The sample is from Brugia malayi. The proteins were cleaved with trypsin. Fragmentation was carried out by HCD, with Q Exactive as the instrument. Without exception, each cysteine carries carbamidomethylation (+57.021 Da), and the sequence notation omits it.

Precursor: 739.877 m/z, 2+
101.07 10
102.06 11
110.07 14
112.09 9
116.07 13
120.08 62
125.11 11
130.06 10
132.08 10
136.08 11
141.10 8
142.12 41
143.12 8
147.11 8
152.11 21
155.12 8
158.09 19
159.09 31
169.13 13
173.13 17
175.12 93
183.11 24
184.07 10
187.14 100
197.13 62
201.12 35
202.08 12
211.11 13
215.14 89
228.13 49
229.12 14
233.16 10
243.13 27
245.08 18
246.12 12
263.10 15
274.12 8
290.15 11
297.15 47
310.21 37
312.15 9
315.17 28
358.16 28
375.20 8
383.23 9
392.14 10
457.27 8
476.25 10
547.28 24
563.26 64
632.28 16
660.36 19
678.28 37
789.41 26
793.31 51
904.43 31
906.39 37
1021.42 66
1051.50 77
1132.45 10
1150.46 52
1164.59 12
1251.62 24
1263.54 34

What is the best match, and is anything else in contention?
INSIFDEIATAER
Confidence: near certain

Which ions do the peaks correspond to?
imm E 102.06
imm R-NH3 112.09
imm F 120.08
y1-NH3+ 158.09
y1+ 175.12
b2-NH3+ 211.11
b2+ 228.13
b3-H2O+ 297.15
b3+ 315.17
int. DEI 358.16
y3+ 375.20
int. FDE 392.14
y4+ 476.25
y5+ 547.28
y6+ 660.36
y7+ 789.41
y8+ 904.43
y9+ 1051.50
y10+ 1164.59
y11+ 1251.62